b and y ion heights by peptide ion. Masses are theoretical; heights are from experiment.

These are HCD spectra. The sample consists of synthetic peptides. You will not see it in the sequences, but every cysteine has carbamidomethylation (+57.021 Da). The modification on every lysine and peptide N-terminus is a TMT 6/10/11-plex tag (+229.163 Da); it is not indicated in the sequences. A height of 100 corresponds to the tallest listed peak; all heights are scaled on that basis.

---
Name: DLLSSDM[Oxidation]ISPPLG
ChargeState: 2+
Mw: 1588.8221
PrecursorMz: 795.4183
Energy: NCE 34
mz: [383.229,286.176,860.456,571.365,1007.492,1207.608,1120.576,658.397,458.281,345.197,745.429,189.123,470.261]
intensity: [100,31,20,17,16,16,10,9,7,6,4,3,3]
label: ["y4+","y3+","b6+","b3+","b7+","b9+","b8+","b4+","b2+","b1+","b5+","y2+","y5+"]

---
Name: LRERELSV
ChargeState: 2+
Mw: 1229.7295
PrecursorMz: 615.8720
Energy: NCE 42
mz: [557.333,392.753,205.118,457.274,343.254,513.817,603.346,628.398,732.389,499.355,118.086,888.490]
intensity: [100,99,78,75,47,42,41,40,36,23,19,10]
label: ["b7++","b4++","y2+","b5++","b1+","b6++","y5+","b3+","y6+","b2+","y1+","y7+"]

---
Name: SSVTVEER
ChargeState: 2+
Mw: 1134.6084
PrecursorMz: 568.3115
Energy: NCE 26
mz: [175.119,961.504,832.461,304.162,703.419,604.350,503.303,317.202,819.421,633.320,404.234,532.273,732.389,433.204]
intensity: [100,83,82,70,32,23,15,13,13,10,7,4,4,3]
label: ["y1+","b7+","b6+","y2+","b5+","b4+","b3+","b1+","y7+","y5+","b2+","y4+","y6+","y3+"]

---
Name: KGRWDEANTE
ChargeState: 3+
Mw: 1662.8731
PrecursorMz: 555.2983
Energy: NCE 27
mz: [708.393,551.332,249.108,148.060,758.917,651.372,615.853,563.231,363.151,400.779,294.218,493.819]
intensity: [100,50,49,45,28,23,15,6,4,4,1,1]
label: ["b8++","b5++","y2+","y1+","b9++","b7++","b6++","y5+","y3+","b3++","b1++","b4++"]

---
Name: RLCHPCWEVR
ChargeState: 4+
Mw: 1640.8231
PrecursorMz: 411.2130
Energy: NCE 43
mz: [274.187,175.119,749.340,589.309,193.639,398.726,659.386,403.230,330.197,386.271,499.355,250.181,796.445,447.253,527.268,846.393,266.153,423.700]
intensity: [100,91,52,47,37,36,36,31,30,17,11,7,5,4,4,4,2,2]
label: ["y2+","y1+","y5+","y4+","b1++","b4++","b3+","y3+","b3++","b1+","b2+","b2++","b4+","b5++","b6++","y6+","b4+++","y6++"]

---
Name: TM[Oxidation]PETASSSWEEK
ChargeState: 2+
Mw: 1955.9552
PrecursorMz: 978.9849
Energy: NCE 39
mz: [331.218,376.276,505.318,634.361,478.253,907.472,1081.536,820.440,994.504,1152.573,1479.716,1253.621,1382.664]
intensity: [100,87,62,34,31,27,27,25,22,19,19,15,7]
label: ["b1+","y1+","y2+","y3+","b2+","y5+","y7+","y4+","y6+","y8+","y11+","y9+","y10+"]

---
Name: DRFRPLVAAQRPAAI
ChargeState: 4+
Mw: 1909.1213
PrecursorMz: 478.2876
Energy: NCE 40
mz: [132.102,345.197,395.575,419.254,507.806,461.940,726.426,338.873,371.896,797.463,570.004,402.738,592.859,628.377,655.389,203.139,251.153,692.407,557.340,527.330,371.229,513.974,546.325,301.178,593.683,522.651,451.264,501.298,505.311,896.531,268.827,324.687,648.367,705.422,854.502]
intensity: [100,47,41,40,39,37,36,34,34,34,33,30,30,30,29,27,27,26,24,23,21,21,16,14,14,13,11,7,6,6,4,4,4,4,4]
label: ["y1+","b1+","b8+++","b9+++","b6++","b10+++","y7+","b6+++","b7+++","y8+","b13+++","b4++","b8++","b9++","y6+","y2+","b2++","b10++","b7++","y5+","y4+","b11+++","b12+++","b5+++","b14+++","y14+++","b5++","b2+","y10++","y9+","b4+++","b3++","b3+","y13++","b13++"]

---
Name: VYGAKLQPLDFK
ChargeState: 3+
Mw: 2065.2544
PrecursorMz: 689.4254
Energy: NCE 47
mz: [329.239,523.344,376.276,489.313,848.508,549.323,620.361,638.371,492.302,609.884,545.855,751.455,977.618,772.466,976.567,1089.651,1090.703,1218.761]
intensity: [100,100,57,37,36,33,31,30,28,16,14,8,8,3,3,3,3,2]
label: ["b1+","y2+","y1+","b5++","y5+","b3+","b4+","y3+","b2+","b7++","b6++","y4+","b5+","b10++","y6+","y7+","b6+","b7+"]

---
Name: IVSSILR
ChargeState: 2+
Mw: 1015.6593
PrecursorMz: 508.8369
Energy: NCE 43
mz: [175.119,616.387,343.254,529.355,674.420,442.323,729.471,575.351,288.203,488.319,401.287]
intensity: [100,92,39,31,30,25,23,13,8,6,4]
label: ["y1+","b4+","b1+","b3+","y6+","b2+","b5+","y5+","y2+","y4+","y3+"]